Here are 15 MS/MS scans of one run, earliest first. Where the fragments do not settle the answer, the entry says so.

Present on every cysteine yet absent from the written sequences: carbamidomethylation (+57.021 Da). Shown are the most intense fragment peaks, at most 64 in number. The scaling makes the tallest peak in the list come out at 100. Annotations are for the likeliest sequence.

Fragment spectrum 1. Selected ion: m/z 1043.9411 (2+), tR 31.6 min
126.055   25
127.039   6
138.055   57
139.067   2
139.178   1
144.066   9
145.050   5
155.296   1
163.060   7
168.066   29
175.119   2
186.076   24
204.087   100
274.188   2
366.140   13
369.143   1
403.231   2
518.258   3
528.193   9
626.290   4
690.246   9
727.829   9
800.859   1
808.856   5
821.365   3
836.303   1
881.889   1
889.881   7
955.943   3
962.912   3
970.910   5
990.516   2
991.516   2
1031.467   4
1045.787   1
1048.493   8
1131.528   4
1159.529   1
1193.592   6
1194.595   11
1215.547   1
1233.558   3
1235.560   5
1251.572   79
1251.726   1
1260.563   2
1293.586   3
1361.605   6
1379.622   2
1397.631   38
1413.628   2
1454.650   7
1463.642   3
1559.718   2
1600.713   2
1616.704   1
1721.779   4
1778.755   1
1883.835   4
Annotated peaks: 175.119 y1 +R, 274.188 y2 +V, 403.231 y3 +E, 518.258 y4 +D, 821.365 y7 +STD, 138.055 oxonium HexNAc fragment, 144.066 oxonium HexNAc fragment, 168.066 oxonium HexNAc-2H2O, 186.076 oxonium HexNAc-H2O, 204.087 oxonium HexNAc, 366.140 oxonium HexHexNAc, 528.193 oxonium Hex2HexNAc, 626.290 Y1(2+), 727.829 Y2(2+), 800.859 Y2+Fuc(2+), 808.856 Y3(2+), 889.881 Y4(2+), 970.910 Y5(2+), 1048.493 Y0, 1251.572 Y1, 1397.631 Y1+Fuc, 1454.650 Y2, 1600.713 Y2+Fuc, 1616.704 Y3, 1778.755 Y4
Peptide: LN(HexNAc2Hex3Fuc1)STDDEVR 0.90
Explained intensity: 76%
Source protein: Uncharacterized protein (101736296, A0A8R1WP85)
Precursor neutral mass: 2085.868 Da
Stretches of unproven order: L1-N2, S3-D5

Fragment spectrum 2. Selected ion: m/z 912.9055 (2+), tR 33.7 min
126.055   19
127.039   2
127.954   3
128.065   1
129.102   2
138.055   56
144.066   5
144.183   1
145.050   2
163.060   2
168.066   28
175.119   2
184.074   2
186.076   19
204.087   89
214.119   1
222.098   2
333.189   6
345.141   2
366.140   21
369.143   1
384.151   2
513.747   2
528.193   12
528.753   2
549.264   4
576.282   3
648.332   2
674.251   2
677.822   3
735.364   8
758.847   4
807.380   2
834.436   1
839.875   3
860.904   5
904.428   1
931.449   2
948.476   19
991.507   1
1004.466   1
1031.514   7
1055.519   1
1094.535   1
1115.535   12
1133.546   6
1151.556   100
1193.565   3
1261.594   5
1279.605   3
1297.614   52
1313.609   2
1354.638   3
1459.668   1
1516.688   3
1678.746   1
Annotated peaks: 175.119 y1 +R, 333.189 y3 +TG, 549.264 y5 +TD, 648.332 y6 +V, 735.364 y7 +S, 834.436 y8 +V, 214.119 b2 +NV, 138.055 oxonium HexNAc fragment, 144.066 oxonium HexNAc fragment, 168.066 oxonium HexNAc-2H2O, 186.076 oxonium HexNAc-H2O, 204.087 oxonium HexNAc, 366.140 oxonium HexHexNAc, 528.193 oxonium Hex2HexNAc, 576.282 Y1(2+), 677.822 Y2(2+), 758.847 Y3(2+), 839.875 Y4(2+), 948.476 Y0, 1151.556 Y1, 1297.614 Y1+Fuc, 1354.638 Y2, 1516.688 Y3, 1678.746 Y4
Peptide: N(HexNAc2Hex2Fuc1)VSVTDTGR 0.90
Explained intensity: 81%
Precursor neutral mass: 1823.796 Da
Stretches of unproven order: T5-D6, T7-G8

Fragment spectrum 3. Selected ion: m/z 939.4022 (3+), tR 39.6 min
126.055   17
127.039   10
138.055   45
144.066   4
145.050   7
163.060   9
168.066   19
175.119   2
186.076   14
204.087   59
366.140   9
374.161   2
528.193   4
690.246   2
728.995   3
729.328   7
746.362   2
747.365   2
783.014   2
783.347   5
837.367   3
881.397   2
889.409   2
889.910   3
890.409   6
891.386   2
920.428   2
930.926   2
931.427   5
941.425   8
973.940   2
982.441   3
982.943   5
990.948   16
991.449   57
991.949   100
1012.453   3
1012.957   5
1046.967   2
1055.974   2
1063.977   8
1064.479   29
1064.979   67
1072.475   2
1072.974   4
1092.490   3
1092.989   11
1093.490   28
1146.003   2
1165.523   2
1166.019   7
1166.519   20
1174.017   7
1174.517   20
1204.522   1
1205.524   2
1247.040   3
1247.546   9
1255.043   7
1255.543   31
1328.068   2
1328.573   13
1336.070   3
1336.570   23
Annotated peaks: 175.119 y1 +R, 746.362 y6, 920.428 y8 +SS, 374.161 b3 +GCR, 729.328 y6-NH3, 138.055 oxonium HexNAc fragment, 144.066 oxonium HexNAc fragment, 168.066 oxonium HexNAc-2H2O, 186.076 oxonium HexNAc-H2O, 204.087 oxonium HexNAc, 366.140 oxonium HexHexNAc, 528.193 oxonium Hex2HexNAc, 889.409 Y0(2+), 990.948 Y1(2+), 1063.977 Y1+Fuc(2+), 1165.523 Y2+Fuc(2+), 889.910 Y0(2+) 13C, 890.409 Y0(2+) 13C2
Peptide: GCRPTN(HexNAc2Hex3Fuc1)ATSSPLCSNR 0.90
Explained intensity: 27%
Source protein: Integrin beta (100313947, D1MBK3)
Precursor neutral mass: 2815.185 Da
Stretches of unproven order: G1-R3, P4-T8, P11-N15

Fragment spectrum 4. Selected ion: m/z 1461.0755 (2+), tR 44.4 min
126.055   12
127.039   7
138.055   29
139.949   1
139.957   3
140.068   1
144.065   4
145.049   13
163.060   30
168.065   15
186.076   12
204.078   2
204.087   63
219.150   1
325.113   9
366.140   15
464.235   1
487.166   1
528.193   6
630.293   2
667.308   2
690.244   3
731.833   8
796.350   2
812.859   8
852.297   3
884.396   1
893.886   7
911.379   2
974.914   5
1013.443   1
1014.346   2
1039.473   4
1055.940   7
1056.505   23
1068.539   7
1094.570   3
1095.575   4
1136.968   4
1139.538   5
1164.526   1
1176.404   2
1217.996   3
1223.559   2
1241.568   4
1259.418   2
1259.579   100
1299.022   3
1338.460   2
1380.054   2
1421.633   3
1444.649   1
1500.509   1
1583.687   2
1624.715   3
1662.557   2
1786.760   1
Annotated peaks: 667.308 b5, 796.350 b6 +E, 219.150 a2, 138.055 oxonium HexNAc fragment, 144.065 oxonium HexNAc fragment, 168.065 oxonium HexNAc-2H2O, 186.076 oxonium HexNAc-H2O, 204.087 oxonium HexNAc, 366.140 oxonium HexHexNAc, 528.193 oxonium Hex2HexNAc, 630.293 Y1(2+), 731.833 Y2(2+), 812.859 Y3(2+), 893.886 Y4(2+), 974.914 Y5(2+), 1056.505 Y0, 1259.579 Y1, 1624.715 Y3, 1786.760 Y4
Peptide: VFEQYEN(HexNAc2Hex9)K 0.90
Explained intensity: 66%
Source protein: Carboxypeptidase (101740973, A0A8R1WLE0)
Precursor neutral mass: 2920.136 Da
Stretches of unproven order: V1-Y5, N7-K8

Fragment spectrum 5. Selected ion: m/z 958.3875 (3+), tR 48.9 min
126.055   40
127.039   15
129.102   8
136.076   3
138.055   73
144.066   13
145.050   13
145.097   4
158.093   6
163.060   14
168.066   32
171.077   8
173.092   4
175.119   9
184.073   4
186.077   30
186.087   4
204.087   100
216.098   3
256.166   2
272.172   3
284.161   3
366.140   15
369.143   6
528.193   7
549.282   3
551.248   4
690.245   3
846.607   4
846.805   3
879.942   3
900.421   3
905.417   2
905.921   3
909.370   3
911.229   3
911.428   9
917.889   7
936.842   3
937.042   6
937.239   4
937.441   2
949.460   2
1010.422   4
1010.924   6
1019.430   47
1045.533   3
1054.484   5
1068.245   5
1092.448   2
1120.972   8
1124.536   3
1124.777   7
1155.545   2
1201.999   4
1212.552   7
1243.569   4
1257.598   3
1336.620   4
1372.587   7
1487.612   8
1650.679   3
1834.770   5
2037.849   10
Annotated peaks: 175.119 y1 +R, 549.282 y4 +CTL, 173.092 b2 +TA, 551.248 b5 +TNY, 158.093 y1-NH3, 145.097 a2, 138.055 oxonium HexNAc fragment, 144.066 oxonium HexNAc fragment, 168.066 oxonium HexNAc-2H2O, 186.077 oxonium HexNAc-H2O, 204.087 oxonium HexNAc, 366.140 oxonium HexHexNAc, 528.193 oxonium Hex2HexNAc, 917.889 Y0(2+), 1019.430 Y1(2+), 1092.448 Y1+Fuc(2+), 1120.972 Y2(2+), 1201.999 Y3(2+), 1834.770 Y0, 2037.849 Y1, 216.098 internal TN, 136.076 Y immonium
Peptide: TATNYDCGTSTN(HexNAc2Hex3Fuc1)CTLR 0.90
Explained intensity: 61%
Source protein: Angiotensin-converting enzyme (A0A8R2LUS0)
Precursor neutral mass: 2872.141 Da
Stretches of unproven order: T1-A2, T3-Y5, D6-N12, C13-L15

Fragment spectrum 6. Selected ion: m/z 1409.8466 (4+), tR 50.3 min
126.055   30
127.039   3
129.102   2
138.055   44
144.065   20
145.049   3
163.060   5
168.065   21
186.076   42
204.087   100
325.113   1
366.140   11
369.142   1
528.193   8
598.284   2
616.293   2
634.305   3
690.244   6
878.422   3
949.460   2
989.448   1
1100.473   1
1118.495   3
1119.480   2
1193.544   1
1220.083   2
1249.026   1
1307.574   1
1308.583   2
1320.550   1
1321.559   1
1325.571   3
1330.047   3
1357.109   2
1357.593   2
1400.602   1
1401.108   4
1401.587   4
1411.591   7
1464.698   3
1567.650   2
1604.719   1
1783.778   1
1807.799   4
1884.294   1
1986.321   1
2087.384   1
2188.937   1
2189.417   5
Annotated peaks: none made
Peptide: no reliable match
Precursor neutral mass: 5635.357 Da

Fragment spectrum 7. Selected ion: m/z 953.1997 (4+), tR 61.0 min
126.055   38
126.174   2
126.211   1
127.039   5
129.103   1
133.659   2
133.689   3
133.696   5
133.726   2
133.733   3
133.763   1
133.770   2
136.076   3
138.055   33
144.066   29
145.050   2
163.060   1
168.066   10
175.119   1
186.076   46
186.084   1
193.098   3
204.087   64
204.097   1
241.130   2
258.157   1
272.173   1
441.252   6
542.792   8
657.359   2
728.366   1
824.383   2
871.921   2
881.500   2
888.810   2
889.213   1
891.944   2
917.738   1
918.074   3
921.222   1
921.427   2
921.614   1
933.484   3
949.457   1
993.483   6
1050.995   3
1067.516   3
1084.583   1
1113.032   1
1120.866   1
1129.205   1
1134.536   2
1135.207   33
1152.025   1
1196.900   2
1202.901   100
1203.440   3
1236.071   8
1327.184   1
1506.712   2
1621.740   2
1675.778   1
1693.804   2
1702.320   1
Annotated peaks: none made
Peptide: no peptide assigned
Precursor neutral mass: 3808.770 Da

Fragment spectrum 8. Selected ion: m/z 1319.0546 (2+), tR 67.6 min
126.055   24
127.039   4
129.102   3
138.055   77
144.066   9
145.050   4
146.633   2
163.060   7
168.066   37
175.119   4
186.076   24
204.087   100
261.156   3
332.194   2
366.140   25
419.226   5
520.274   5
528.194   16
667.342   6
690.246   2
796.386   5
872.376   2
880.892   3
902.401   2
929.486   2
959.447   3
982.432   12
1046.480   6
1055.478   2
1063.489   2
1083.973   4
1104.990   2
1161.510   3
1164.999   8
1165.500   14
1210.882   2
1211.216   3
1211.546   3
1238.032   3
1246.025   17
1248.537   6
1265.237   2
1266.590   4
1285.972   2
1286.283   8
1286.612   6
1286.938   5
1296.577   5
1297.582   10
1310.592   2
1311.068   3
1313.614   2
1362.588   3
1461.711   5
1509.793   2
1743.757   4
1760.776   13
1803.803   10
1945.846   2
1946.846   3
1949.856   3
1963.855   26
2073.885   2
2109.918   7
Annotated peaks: 261.156 y2 +NK, 332.194 y3 +A, 419.226 y4 +S, 520.274 y5 +T, 667.342 y6 +F, 796.386 y7 +E, 959.447 y8 +Y, 1046.480 y9 +S, 1161.510 y10 +D, 1248.537 y11 +S, 1362.588 y12 +N, 129.102 y1-H2O, 138.055 oxonium HexNAc fragment, 144.066 oxonium HexNAc fragment, 168.066 oxonium HexNAc-2H2O, 186.076 oxonium HexNAc-H2O, 204.087 oxonium HexNAc, 366.140 oxonium HexHexNAc, 528.194 oxonium Hex2HexNAc, 880.892 Y0(2+), 982.432 Y1(2+), 1083.973 Y2(2+), 1164.999 Y3(2+), 1246.025 Y4(2+), 1760.776 Y0, 1963.855 Y1, 2109.918 Y1+Fuc, 1165.500 Y3(2+) 13C
Peptide: GINN(HexNAc2Hex2Fuc1)NSDSYEFTSANK 0.90
Explained intensity: 75%
Source protein: Serpin-6 (100126553, A8IE37)
Precursor neutral mass: 2636.095 Da
Stretches of unproven order: G1-N4, N15-K16

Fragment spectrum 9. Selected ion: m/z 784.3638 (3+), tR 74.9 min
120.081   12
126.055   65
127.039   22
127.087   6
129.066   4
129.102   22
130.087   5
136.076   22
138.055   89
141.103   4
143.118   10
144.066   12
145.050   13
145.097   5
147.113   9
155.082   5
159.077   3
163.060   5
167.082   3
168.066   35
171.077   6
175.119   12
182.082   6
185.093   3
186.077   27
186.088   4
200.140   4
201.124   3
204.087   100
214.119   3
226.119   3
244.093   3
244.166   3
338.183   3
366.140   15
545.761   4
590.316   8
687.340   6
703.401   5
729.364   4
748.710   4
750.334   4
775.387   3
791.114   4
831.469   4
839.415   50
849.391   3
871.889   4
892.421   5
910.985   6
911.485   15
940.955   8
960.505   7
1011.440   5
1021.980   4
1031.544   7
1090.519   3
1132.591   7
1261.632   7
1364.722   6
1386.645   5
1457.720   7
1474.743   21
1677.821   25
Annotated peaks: 147.113 y1 +K, 590.316 y5, 703.401 y6 +L, 831.469 y7 +Q, 960.505 y8 +E, 1031.544 y9 +A, 1132.591 y10 +T, 1261.632 y11 +E, 214.119 b2 +VN, 129.102 y1-H2O, 130.087 y1-NH3, 138.055 oxonium HexNAc fragment, 144.066 oxonium HexNAc fragment, 168.066 oxonium HexNAc-2H2O, 186.077 oxonium HexNAc-H2O, 204.087 oxonium HexNAc, 366.140 oxonium HexHexNAc, 839.415 Y1(2+), 940.955 Y2(2+), 1021.980 Y3(2+), 1474.743 Y0, 1677.821 Y1, 201.124 internal LS, 244.093 internal NE
Peptide: VNETAEQLSNLEK with an N-glycan of about 876 Da, composition not settled 0.90
Precursor neutral mass: 2350.070 Da

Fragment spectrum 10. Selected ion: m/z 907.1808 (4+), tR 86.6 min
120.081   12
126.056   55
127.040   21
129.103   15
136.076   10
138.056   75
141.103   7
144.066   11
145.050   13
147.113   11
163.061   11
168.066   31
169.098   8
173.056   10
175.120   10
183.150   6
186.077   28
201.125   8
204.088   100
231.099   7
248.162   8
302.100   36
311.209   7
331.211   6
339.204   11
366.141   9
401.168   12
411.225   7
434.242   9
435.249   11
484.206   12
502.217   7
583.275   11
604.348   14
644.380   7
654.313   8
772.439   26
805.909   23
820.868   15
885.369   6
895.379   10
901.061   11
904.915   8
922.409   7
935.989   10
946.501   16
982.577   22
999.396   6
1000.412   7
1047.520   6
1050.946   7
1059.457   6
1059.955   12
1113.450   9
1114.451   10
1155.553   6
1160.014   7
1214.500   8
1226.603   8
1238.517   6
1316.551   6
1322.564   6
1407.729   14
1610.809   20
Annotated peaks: none made
Peptide: unidentified
Precursor neutral mass: 3624.694 Da

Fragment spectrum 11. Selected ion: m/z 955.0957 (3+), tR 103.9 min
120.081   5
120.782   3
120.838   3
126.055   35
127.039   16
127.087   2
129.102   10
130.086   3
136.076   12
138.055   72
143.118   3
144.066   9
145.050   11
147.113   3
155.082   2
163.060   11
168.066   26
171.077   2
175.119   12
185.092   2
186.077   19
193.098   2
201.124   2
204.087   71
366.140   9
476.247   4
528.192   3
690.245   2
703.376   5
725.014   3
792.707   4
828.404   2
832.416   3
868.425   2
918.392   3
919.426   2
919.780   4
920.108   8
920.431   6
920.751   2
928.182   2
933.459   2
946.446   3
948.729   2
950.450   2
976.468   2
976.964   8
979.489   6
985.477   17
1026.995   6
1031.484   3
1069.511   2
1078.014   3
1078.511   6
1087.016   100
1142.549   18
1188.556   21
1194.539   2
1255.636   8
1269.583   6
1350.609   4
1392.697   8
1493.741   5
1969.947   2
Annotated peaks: 175.119 y1 +R, 476.247 y4 +SVD, 703.376 y6 +QV, 832.416 y7 +E, 979.489 y8 +F, 1142.549 y9 +Y, 1255.636 y10 +I, 1392.697 y11 +H, 1493.741 y12 +T, 868.425 y14(2+) +NQ, 828.404 b7, 138.055 oxonium HexNAc fragment, 144.066 oxonium HexNAc fragment, 168.066 oxonium HexNAc-2H2O, 186.077 oxonium HexNAc-H2O, 204.087 oxonium HexNAc, 366.140 oxonium HexHexNAc, 528.192 oxonium Hex2HexNAc, 725.014 Y1(3+), 792.707 Y2(3+), 985.477 Y0(2+), 1087.016 Y1(2+), 1188.556 Y2(2+), 1269.583 Y3(2+), 1350.609 Y4(2+), 1969.947 Y0, 120.081 F immonium, 136.076 Y immonium
Peptide: AYN(HexNAc2Hex3)QTHIYFEQVSVDR isolated at M+1 0.90
Explained intensity: 71%
Source protein: Purple acid phosphatase (A0A8R2AIB5)
Precursor neutral mass: 2862.265 Da (M+1 peak)
Stretches of unproven order: A1-Y2, N3-Q4, Q11-V12, S13-D15

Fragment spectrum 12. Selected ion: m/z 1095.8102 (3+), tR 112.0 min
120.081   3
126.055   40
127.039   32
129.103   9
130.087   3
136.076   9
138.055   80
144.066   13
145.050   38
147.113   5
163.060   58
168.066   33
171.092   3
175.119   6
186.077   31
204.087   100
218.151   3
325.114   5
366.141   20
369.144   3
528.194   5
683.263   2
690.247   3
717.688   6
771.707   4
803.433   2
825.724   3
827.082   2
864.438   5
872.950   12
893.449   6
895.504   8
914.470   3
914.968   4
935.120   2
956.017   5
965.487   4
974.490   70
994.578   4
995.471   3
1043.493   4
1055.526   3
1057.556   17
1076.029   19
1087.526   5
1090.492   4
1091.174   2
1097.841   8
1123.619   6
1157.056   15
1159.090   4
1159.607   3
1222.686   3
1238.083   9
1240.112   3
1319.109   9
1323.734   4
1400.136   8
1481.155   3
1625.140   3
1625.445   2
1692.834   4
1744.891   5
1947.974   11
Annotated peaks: 147.113 y1 +K, 218.151 y2 +A, 895.504 y9, 994.578 y10 +V, 1123.619 y11 +E, 1222.686 y12 +V, 1323.734 y13 +T, 129.103 y1-H2O, 130.087 y1-NH3, 138.055 oxonium HexNAc fragment, 144.066 oxonium HexNAc fragment, 168.066 oxonium HexNAc-2H2O, 186.077 oxonium HexNAc-H2O, 204.087 oxonium HexNAc, 366.141 oxonium HexHexNAc, 528.194 oxonium Hex2HexNAc, 717.688 Y2(3+), 771.707 Y3(3+), 825.724 Y4(3+), 872.950 Y0(2+), 974.490 Y1(2+), 1076.029 Y2(2+), 1157.056 Y3(2+), 1238.083 Y4(2+), 1319.109 Y5(2+), 1744.891 Y0, 1947.974 Y1, 136.076 Y immonium
Peptide: GSN(HexNAc2Hex7)YTVEVGHEIGALAK 0.90
Explained intensity: 63%
Source protein: Ferritin (732949, Q1HQ02)
Precursor neutral mass: 3284.409 Da
Stretches of unproven order: G1-Y4, G9-L15

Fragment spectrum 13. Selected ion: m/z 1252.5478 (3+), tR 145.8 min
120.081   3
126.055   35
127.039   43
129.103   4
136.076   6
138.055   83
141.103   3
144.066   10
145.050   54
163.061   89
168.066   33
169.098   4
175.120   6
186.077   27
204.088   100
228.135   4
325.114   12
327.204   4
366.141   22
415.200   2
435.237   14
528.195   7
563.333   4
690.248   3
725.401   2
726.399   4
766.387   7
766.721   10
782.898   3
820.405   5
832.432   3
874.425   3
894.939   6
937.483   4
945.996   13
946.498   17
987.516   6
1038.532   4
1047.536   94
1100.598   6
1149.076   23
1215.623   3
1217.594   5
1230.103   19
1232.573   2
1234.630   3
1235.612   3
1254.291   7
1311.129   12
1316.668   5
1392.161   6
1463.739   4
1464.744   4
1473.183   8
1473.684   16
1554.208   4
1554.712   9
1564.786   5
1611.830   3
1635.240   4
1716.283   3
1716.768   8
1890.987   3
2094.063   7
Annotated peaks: 175.120 y1 +R, 435.237 y3 +PY, 563.333 y4 +K, 726.399 y5 +Y, 1100.598 y8 +FNL, 1215.623 y9 +D, 1316.668 y10 +T, 1463.739 y11 +F, 1564.786 y12 +T, 782.898 y12(2+), 832.432 y13(2+) +V, 228.135 b2 +IN, 327.204 b3 +V, 138.055 oxonium HexNAc fragment, 144.066 oxonium HexNAc fragment, 168.066 oxonium HexNAc-2H2O, 186.077 oxonium HexNAc-H2O, 204.088 oxonium HexNAc, 366.141 oxonium HexHexNAc, 528.195 oxonium Hex2HexNAc, 766.387 Y2(3+), 820.405 Y3(3+), 874.425 Y4(3+), 945.996 Y0(2+), 1047.536 Y1(2+), 1149.076 Y2(2+), 1230.103 Y3(2+), 1311.129 Y4(2+), 1392.161 Y5(2+), 1890.987 Y0, 2094.063 Y1, 120.081 F immonium, 136.076 Y immonium, 766.721 Y2(3+) 13C, 946.498 Y0(2+) 13C, 1464.744 y11 13C
Peptide: IN(HexNAc2Hex9)VTFTDFNLYKPYR 0.90
Explained intensity: 63%
Source protein: Cubilin (A0A8R2R269)
Precursor neutral mass: 3754.622 Da
Stretches of unproven order: I1-N2, F8-L10, P13-Y14

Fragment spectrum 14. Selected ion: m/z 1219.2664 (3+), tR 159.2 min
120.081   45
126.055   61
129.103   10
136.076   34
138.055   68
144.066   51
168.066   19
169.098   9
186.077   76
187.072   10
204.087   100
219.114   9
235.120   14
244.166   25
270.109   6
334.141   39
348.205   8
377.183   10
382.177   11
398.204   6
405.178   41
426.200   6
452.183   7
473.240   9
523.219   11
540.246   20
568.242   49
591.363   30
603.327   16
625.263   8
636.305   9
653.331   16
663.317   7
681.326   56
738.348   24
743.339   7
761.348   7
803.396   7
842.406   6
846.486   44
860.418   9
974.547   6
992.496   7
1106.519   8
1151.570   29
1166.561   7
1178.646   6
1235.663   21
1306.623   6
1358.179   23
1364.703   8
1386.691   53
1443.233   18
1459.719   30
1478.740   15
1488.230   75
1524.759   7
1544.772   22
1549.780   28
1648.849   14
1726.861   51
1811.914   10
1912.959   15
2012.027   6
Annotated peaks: 244.166 y2 +PK, 591.363 y5 +PHI, 846.486 y8 +PSA, 974.547 y9 +Q, 1178.646 y11 +GF, 1235.663 y12 +G, 1364.703 y13 +E, 1478.740 y14 +N, 1549.780 y15 +A, 1648.849 y16 +V, 1811.914 y17 +Y, 1912.959 y18 +T, 2012.027 y19 +V, 1358.179 y26(2+), 1386.691 y27(2+) +G, 1443.233 y28(2+) +I, 1524.759 y29(2+) +Y, 187.072 b2 +GE, 334.141 b3 +F, 405.178 b4 +A, 568.242 b5 +Y, 681.326 b6 +I, 738.348 b7 +G, 1106.519 b11, 129.103 y1-H2O, 663.317 b6-H2O, 377.183 a4, 540.246 a5, 653.331 a6, 138.055 oxonium HexNAc fragment, 144.066 oxonium HexNAc fragment, 168.066 oxonium HexNAc-2H2O, 186.077 oxonium HexNAc-H2O, 204.087 oxonium HexNAc, 1151.570 Y0(3+), 1726.861 Y0(2+), 169.098 internal AP, 219.114 internal FA, 235.120 internal PH, 270.109 internal GPD, 348.205 internal PHI, 382.177 internal FAY, 603.327 internal PSAPHI, 120.081 F immonium, 136.076 Y immonium
Peptide: GEFAYIGPDGVTYAVTYVANEGGFQPSAPHIPK with O-linked sugar of composition HexNAc1 (+203.079 Da); the site is not settled 0.90
Precursor neutral mass: 3654.777 Da

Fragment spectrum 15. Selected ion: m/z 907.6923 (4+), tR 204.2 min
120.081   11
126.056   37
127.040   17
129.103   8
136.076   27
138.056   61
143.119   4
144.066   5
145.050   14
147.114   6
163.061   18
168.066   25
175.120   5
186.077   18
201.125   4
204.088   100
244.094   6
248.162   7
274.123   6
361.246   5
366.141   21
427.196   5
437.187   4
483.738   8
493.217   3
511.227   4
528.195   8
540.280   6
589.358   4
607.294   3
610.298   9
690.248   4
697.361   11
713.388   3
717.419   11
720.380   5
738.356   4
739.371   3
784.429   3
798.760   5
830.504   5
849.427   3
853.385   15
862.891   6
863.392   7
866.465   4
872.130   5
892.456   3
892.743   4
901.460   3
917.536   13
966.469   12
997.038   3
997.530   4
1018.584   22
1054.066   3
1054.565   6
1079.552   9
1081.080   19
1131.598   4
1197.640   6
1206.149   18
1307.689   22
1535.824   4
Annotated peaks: 147.114 y1 +K, 248.162 y2 +T, 361.246 y3 +L, 589.358 y5 +DL, 717.419 y6 +Q, 830.504 y7 +I, 917.536 y8 +S, 1018.584 y9 +T, 511.227 b5, 610.298 b6 +V, 738.356 b7 +Q, 853.385 b8 +D, 427.196 b8(2+), 966.469 b9 +L, 483.738 b9(2+), 1079.552 b10 +L, 540.280 b10(2+), 697.361 b13(2+) +SNI, 129.103 y1-H2O, 493.217 b5-H2O, 739.371 b14-NH3(2+), 138.056 oxonium HexNAc fragment, 144.066 oxonium HexNAc fragment, 168.066 oxonium HexNAc-2H2O, 186.077 oxonium HexNAc-H2O, 204.088 oxonium HexNAc, 366.141 oxonium HexHexNAc, 528.195 oxonium Hex2HexNAc, 872.130 Y1(3+), 1206.149 Y0(2+), 1307.689 Y1(2+), 201.125 internal TV, 244.094 internal QD
Peptide: HGQSTVQDLLSNITSIQDLLTK, glycosylated (about 1216 Da of glycan, composition uncertain) 0.90
Precursor neutral mass: 3626.740 Da

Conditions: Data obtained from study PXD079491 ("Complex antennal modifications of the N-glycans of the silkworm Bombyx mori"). The sample was taken from Bombyx mori. Silkworm proteins, HILIC-enriched and trypsin-digested in solution (or gel bands in-gel digested), run on an Ultimate 3000 nano-HPLC with PepMap precolumn and a Q Exactive HF by LC-MS/MS. Experimental condition: extract: HILIC glycopeptide enrichment, trypsin in-solution digest. The peptides result from digestion with trypsin. The spectra come from Q Exactive HF, and fragmentation was by HCD.